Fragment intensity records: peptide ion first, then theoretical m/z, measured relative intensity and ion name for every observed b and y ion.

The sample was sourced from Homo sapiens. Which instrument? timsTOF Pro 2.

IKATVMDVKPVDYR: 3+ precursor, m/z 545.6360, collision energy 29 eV
1221.630 11 (y10)
1122.561 20 (y9)
991.521 15 (y8)
876.494 31 (y7)
858.475 12 (b8)
777.425 19 (y6)
761.408 13 (y13++)
759.407 25 (b7)
697.361 41 (y12++)
661.842 29 (y11++)
649.363 20 (b12++)
649.330 100 (y5)
644.380 4 (b6)
611.318 20 (y10++)
561.784 17 (y9++)
552.278 11 (y4)
513.340 14 (b5)
496.264 15 (y8++)
453.209 21 (y3)
438.751 16 (y7++)
414.271 12 (b4)
338.182 60 (y2)
325.169 23 (y5++)

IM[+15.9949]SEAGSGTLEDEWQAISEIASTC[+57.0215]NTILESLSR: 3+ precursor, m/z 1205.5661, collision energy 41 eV
1522.637 44 (b14)
1451.716 30 (y13)
1380.679 8 (y12)
1336.557 14 (b13)
1207.515 52 (b12)
1192.599 36 (y10)
1047.031 59 (y19++)
947.483 41 (y17++)
918.525 32 (y8)
890.941 48 (y16++)
850.361 16 (b9)
782.904 59 (y14++)
749.313 28 (b8)
704.394 78 (y6)
647.327 42 (y11++)
605.260 41 (b6)
591.310 42 (y5)
477.201 45 (b4)
462.267 90 (y4)
375.235 55 (y3)
262.151 100 (y2)

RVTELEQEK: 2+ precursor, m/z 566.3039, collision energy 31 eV
985.495 17 (b8)
975.499 8 (y8)
876.431 4 (y7)
856.452 25 (b7)
775.383 6 (y6)
728.394 100 (b6)
646.341 9 (y5)
599.351 33 (b5)
533.257 8 (y4)
486.267 38 (b4)
404.214 11 (y3)
357.224 11 (b3)
276.155 9 (y2)